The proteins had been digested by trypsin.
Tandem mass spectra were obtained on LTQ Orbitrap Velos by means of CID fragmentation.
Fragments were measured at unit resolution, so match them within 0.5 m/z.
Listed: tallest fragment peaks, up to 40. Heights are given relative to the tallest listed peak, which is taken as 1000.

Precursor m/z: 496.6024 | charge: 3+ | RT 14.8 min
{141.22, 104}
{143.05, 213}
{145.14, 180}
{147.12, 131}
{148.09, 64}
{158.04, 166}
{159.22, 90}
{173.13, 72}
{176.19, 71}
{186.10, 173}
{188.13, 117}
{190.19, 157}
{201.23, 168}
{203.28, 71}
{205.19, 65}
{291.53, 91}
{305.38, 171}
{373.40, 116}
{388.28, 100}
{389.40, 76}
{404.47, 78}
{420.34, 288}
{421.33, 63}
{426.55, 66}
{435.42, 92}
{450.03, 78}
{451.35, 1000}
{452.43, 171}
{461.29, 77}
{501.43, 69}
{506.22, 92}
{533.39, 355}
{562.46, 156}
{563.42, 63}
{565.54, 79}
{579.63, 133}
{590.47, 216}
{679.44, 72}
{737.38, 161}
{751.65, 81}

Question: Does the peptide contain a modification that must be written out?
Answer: Yes. Modification list: an iTRAQ 8-plex tag on the N-terminus, oxidation on M4 and an iTRAQ 8-plex tag on K8.

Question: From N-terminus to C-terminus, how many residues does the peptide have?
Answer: The peptide has 8 residues.

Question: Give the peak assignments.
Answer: b1+ = 420.34 | b1+ isotope = 421.33 | y5++ = 450.03 | y1+ = 451.35 | y1+ isotope = 452.43 | b2+ = 533.39 | a3+ or y2-NH3+ = 562.46 | y2+ = 579.63 | b3+ = 590.47 | b4+ = 737.38 | y4+ = 751.65

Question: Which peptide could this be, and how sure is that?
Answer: (itraq8)-DLGM(ox)GDQK(itraq8)
Probability: 99%